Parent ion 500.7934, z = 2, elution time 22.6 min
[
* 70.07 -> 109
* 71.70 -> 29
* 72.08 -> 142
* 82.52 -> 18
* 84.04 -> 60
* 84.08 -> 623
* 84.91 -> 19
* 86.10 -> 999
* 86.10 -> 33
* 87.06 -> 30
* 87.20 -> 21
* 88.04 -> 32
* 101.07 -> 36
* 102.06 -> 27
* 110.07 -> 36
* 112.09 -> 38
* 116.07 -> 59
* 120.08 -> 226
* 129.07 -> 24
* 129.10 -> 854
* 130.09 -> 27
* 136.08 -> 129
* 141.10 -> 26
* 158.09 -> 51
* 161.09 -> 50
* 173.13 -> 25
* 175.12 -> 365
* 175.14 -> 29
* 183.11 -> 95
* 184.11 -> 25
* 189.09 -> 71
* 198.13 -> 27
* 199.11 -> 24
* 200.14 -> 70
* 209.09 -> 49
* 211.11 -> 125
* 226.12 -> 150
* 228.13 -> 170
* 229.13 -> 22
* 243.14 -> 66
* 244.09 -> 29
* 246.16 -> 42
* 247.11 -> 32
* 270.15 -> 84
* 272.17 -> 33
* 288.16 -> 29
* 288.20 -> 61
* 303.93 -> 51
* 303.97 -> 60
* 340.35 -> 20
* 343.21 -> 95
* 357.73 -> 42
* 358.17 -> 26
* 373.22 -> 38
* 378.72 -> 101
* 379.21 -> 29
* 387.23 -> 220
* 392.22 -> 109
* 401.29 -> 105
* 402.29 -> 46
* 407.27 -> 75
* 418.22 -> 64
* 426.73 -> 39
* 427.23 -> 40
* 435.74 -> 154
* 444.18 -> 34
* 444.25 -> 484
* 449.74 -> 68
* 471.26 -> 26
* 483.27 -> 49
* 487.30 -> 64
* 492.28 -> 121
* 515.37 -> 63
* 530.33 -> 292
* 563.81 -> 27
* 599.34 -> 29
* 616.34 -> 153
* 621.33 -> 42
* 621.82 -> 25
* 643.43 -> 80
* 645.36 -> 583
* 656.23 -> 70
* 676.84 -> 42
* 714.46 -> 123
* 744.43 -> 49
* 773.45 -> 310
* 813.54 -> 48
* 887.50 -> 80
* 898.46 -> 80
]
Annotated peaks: imm E-H2O 84.04, imm K-NH3 84.08, imm L/I 86.10, imm N 87.06, imm D 88.04, imm E 102.06, imm R-NH3 112.09, y1-NH3 158.09, y1 175.12, a2 200.14, b2-NH3 211.11, b2 228.13, internal NK 243.14, y2 288.20, y6-NH3++ 378.72, y6++ 387.23, y3 401.29, y7-NH3++ 435.74, y7++ 444.25, b4 471.26, parent-NH3++ 492.28, y4 530.33, y5 645.36, y6 773.45, y7 887.50
First choice: INKDELIR
Assignment confidence: confident, 99%
Chemical formula: C43H77N13O14 | Calculated mass: 999.5713 Da | Backbone bonds with an ion: 7 of 7 | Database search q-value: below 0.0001 | Organism: Mus musculus | Residues the ladder does not order: none
Further peaks fit a co-eluting peptide: STVAQLVKR (2+, m/z 501.31): b2 189.09, b3 288.16, y3 402.29, y4 515.37, y5 643.43, y6 714.46

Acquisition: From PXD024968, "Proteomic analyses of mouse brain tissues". Biological source: Mus musculus. Cleaved with trypsin. Note that the data were acquired on Q Exactive HF with HCD fragmentation.